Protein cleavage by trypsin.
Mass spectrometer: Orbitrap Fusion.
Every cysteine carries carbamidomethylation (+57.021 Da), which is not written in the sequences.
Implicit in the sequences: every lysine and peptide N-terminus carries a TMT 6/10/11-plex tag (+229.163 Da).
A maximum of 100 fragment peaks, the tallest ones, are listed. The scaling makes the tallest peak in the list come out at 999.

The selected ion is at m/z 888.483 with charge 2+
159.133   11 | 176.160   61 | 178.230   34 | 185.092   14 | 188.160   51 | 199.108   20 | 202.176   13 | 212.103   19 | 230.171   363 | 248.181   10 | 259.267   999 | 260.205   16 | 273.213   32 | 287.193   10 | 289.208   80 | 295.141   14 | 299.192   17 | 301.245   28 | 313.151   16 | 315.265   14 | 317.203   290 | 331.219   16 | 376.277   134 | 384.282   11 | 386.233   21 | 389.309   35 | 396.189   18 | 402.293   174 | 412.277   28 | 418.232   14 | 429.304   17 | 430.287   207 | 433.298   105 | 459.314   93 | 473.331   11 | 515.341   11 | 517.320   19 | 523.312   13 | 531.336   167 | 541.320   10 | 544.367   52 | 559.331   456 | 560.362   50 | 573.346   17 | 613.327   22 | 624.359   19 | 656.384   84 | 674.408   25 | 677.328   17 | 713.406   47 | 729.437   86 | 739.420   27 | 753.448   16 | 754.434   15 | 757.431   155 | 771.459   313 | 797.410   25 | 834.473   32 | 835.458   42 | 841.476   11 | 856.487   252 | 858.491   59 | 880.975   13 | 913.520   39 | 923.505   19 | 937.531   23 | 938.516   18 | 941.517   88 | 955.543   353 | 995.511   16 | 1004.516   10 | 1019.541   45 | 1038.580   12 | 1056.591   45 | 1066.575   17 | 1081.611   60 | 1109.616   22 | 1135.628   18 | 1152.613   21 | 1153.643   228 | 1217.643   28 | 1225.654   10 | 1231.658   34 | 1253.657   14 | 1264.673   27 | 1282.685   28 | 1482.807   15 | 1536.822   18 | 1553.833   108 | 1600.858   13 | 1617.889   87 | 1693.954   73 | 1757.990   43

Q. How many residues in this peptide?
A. Residues: 12.

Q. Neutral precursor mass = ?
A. That works out to 1774.951 Da: (m/z − 1.00728) × 2.

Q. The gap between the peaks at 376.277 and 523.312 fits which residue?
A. Taking the difference yields 147.035, in agreement with methionine (M) with oxidation, residue mass 147.035.

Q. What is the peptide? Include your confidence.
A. SIEPTPSPNTM(+15.99)K
Estimated confidence: 99%

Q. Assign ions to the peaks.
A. [(230.171, "cleaved tag"), (289.208, "a1"), (295.141, "internal-PNT-H2O"), (313.151, "internal-PNT"), (317.203, "b1"), (376.277, "y1"), (396.189, "internal-PSPN"), (402.293, "a2"), (412.277, "b2-H2O"), (430.287, "b2"), (459.314, "y2-CH4SO"), (523.312, "y2"), (531.336, "a3"), (541.320, "b3-H2O"), (559.331, "b3"), (560.362, "y3-CH4SO"), (624.359, "y3"), (656.384, "b4"), (674.408, "y4-CH4SO"), (729.437, "a5"), (739.420, "b5-H2O"), (757.431, "b5"), (771.459, "y5-CH4SO"), (835.458, "y5"), (856.487, "precursor-CH4SO 2+"), (858.491, "y6-CH4SO"), (913.520, "a7"), (923.505, "b7-H2O"), (941.517, "b7"), (955.543, "y7-CH4SO"), (1019.541, "y7"), (1056.591, "y8-CH4SO"), (1152.613, "b9"), (1153.643, "y9-CH4SO"), (1217.643, "y9"), (1253.657, "b10"), (1282.685, "y10-CH4SO")]

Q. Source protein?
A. Uncharacterized protein YpgR (ypgR, P54169), residues 5 to 16.

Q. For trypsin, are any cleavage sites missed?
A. None.

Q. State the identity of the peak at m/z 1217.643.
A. It is y9 at m/z 1217.643: the last 9 residues (PTPSPNTMK), charge 1+.

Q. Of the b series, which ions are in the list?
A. b1, b2, b3, b4, b5, b7, b9 and b10.